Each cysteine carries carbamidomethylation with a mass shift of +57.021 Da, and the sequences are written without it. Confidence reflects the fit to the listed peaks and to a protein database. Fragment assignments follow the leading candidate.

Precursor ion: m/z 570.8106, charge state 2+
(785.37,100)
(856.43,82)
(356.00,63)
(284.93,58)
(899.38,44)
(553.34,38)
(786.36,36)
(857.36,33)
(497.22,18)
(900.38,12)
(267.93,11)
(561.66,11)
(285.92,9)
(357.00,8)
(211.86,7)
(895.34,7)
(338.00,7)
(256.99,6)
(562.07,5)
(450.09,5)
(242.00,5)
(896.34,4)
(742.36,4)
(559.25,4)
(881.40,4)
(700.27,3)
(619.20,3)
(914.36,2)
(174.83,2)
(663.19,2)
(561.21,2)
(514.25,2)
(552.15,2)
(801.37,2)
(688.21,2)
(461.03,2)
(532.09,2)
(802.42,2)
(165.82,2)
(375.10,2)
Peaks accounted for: b2-NH3 = 267.93, b2 = 284.93, b3-H2O = 338.00, b3 = 356.00, b3 isotope = 357.00, y3 = 375.10, y9²⁺ = 497.22, y5 = 559.25, p-H2O²⁺ = 561.66, y6 = 688.21, y7 = 785.37, y7 isotope = 786.36, y8 = 856.43, y8 isotope = 857.36
Match: FHAPEAITVR
Certainty: 99%
Alternatives: -
Chemical formula: C52H81N15O14; Calculated monoisotopic mass: 1139.6087 Da; Mass error: -1.8 ppm; Explained intensity: 71%; Bonds covered: 6 of 9; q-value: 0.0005; Residues the ladder does not order: A6-I7, T8-R10

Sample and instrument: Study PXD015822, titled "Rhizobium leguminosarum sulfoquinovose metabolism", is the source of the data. Sample: Rhizobium cf. leguminosarum. Sample conditions: material: whole cell lysate; treatment: sulfoquinovose. Proteins were proteolysed with trypsin. The peptide ions were fragmented by CID; the mass spectrometer was LTQ Orbitrap Elite. Fragment masses are of low resolution, good to about 0.5 m/z.